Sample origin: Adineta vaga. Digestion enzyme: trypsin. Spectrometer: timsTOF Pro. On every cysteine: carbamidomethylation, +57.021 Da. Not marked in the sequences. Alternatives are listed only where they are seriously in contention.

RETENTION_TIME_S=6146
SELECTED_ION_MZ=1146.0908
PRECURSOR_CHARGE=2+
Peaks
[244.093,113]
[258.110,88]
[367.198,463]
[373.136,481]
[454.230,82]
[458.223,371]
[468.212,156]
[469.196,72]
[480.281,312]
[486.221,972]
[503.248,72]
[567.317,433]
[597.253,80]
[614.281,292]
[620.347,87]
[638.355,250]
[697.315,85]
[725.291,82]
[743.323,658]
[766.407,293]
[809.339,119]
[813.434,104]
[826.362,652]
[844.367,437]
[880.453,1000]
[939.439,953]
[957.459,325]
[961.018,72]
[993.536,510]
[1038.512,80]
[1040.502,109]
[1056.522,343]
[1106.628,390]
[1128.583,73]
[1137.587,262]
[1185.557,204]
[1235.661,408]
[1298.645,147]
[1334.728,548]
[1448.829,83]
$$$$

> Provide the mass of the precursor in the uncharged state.
2290.167 Da. Working: subtract the proton mass 1.00728 from the m/z, then multiply by 2.

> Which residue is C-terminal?
Lysine (K).

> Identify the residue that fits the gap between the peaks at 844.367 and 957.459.
Between the peaks lies a gap of 113.092, matching leucine or isoleucine (L/I), for which the residue mass is 113.084.

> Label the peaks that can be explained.
367.198 y3 +YGK | 480.281 y4 +L | 567.317 y5 +S | 638.355 y6 +A | 766.407 y7 +Q | 880.453 y8 +N | 993.536 y9 +I | 1106.628 y10 +L | 1235.661 y11 +E | 1334.728 y12 +V | 373.136 b3 +(ac)-SEN | 486.221 b4 +I | 614.281 b5 +Q | 743.323 b6 +E | 844.367 b7 +T | 957.459 b8 +I | 1056.522 b9 +V | 1185.557 b10 +E | 1298.645 b11 +L | 620.347 y6-H2O | 468.212 b4-H2O | 469.196 b4-NH3 | 597.253 b5-NH3 | 826.362 b7-H2O | 939.439 b8-H2O | 1038.512 b9-H2O | 458.223 a4 | 1137.587 p-NH3 2+ | 244.093 int. EN | 258.110 int. QE

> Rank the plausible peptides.
(ac)-SENIQETIVELINQASLYGK [99%]

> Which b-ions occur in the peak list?
b3, b4, b5, b6, b7, b8, b9, b10 and b11.

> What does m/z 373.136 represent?
The peak at m/z 373.136 comes from b3, that is, the first 3 residues (SEN), charge 1+.

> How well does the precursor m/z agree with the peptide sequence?
Using the theoretical m/z of 1146.0919, one obtains an error of -1.0 ppm.